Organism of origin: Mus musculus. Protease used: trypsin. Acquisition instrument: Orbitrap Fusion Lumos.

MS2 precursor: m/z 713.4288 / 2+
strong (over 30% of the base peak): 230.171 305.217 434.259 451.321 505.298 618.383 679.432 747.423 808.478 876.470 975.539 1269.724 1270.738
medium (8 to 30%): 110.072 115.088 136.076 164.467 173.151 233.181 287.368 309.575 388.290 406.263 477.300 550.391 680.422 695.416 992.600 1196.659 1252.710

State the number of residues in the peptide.
Residue count: 7.

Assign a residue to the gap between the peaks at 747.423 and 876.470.
A residue mass of 129.043, that of glutamate (E), matches the observed gap of 129.047.

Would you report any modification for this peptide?
Yes. Reportable: a TMTpro tag on the N-terminus and a TMTpro tag on K7.

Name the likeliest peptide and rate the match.
* (+304.21)-EAIEEVK(+304.21) (99%)

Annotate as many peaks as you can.
* 451.32 = y1
* 550.39 = y2
* 679.43 = y3
* 808.48 = y4
* 992.60 = y6
* 434.26 = b1
* 505.30 = b2
* 618.38 = b3
* 747.42 = b4
* 876.47 = b5
* 975.54 = b6
* 406.26 = a1
* 477.30 = a2
* 305.22 = intact tag

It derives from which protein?
Amyloid-beta A4 precursor protein-binding family A member 1 (Apba1, B2RUJ5), residues 360 to 366 (not unique: other genes encoding it, 1).